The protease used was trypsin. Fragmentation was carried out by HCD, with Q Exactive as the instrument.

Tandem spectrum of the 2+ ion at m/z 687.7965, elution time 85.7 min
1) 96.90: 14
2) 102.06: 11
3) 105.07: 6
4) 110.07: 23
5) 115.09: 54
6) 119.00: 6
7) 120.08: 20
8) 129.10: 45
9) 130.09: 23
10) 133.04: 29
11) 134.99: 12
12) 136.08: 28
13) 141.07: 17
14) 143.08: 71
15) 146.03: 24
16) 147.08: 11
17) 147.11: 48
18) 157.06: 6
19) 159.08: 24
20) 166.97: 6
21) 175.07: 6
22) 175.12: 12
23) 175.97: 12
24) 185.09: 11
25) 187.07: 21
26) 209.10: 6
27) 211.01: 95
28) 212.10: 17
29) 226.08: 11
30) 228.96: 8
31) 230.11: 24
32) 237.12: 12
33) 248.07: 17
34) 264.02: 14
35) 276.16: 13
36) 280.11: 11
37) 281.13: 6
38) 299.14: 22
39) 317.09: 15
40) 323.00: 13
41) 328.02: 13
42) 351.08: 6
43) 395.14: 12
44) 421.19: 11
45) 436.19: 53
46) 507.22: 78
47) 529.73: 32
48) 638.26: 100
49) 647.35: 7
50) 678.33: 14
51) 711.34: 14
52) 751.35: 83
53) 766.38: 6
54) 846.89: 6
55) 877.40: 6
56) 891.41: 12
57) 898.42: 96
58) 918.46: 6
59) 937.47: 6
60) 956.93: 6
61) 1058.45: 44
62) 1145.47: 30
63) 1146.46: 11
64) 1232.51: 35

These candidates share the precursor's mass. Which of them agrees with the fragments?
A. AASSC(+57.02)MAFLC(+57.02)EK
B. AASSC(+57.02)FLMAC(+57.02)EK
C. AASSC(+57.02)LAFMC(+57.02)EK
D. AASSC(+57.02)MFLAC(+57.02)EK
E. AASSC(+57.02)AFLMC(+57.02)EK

AASSC(+57.02)FLMAC(+57.02)EK, candidate B.

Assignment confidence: near certain, 99%
What each peak is: [(102.06, "immonium E"), (115.09, "a2"), (120.08, "immonium F"), (129.10, "y1-H2O"), (130.09, "y1-NH3"), (133.04, "immonium C(cam)"), (141.07, "int(AS-H2O)"), (143.08, "b2"), (147.08, "int(SS-CO)"), (147.11, "y1"), (157.06, "int(SS-H2O)"), (159.08, "int(AS)"), (175.07, "int(SS)"), (212.10, "b3-H2O"), (230.11, "b3"), (248.07, "int(SC(+57.02))"), (276.16, "y2"), (299.14, "b4-H2O"), (395.14, "int(SC(+57.02)F)"), (421.19, "int(C(+57.02)FL)"), (436.19, "y3"), (507.22, "y4"), (529.73, "y8^2"), (638.26, "y5"), (751.35, "y6"), (898.42, "y7"), (1058.45, "y8"), (1145.47, "y9"), (1232.51, "y10")]